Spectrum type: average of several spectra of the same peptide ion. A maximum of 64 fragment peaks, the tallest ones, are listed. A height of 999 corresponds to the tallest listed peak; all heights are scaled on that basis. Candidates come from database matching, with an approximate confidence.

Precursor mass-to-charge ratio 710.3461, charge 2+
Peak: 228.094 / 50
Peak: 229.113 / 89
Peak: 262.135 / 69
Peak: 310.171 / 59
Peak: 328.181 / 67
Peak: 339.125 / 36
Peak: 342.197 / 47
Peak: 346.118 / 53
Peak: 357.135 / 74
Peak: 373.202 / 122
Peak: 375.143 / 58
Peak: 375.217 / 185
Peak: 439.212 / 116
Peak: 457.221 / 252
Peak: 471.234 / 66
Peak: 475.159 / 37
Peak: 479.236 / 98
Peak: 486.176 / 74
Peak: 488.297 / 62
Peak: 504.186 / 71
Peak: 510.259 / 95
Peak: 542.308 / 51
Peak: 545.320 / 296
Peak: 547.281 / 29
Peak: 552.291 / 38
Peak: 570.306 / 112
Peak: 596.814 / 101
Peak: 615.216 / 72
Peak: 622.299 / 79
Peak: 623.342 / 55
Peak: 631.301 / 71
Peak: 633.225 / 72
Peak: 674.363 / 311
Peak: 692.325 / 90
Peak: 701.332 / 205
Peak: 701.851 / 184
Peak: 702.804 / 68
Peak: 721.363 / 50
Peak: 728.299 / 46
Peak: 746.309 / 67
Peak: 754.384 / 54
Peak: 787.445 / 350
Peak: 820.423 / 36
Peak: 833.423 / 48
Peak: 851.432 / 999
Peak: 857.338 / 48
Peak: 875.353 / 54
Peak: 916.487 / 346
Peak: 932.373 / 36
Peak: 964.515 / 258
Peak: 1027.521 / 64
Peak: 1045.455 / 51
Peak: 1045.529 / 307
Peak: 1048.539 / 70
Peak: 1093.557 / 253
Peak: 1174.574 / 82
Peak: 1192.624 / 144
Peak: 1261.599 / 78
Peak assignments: b3-18 228.094, internal-LD 229.113, y2 262.135, internal-ILD 342.197, internal-SEE 346.118, b4-18 357.135, b4 375.143, y3 375.217, internal-SEEE 475.159, b5-18 486.176, y4 488.297, b5 504.186, y5 545.320, b6-18 615.216, y11-18^2+ 622.299, y11^2+ 631.301, b6 633.225, y6 674.363, prec-18^2+ 701.332, b7-18 728.299, b7 746.309, y7 787.445, b8-18 857.338, b8 875.353, y8 916.487, b9 932.373, y9-18 1027.521, b10 1045.455, y9 1045.529, y10 1174.574, y11 1261.599
Candidate peptides:
- GTSEEELEGILDK (prob. 99%)
Mods: none
Calculated monoisotopic mass: 1418.6777 Da
Share of listed intensity explained: 50%
Bonds covered: 10 of 12
Residues the ladder does not order: G1-T2, D12-K13

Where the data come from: The sample was sourced from Zea mays. How were the ions fragmented? By CID.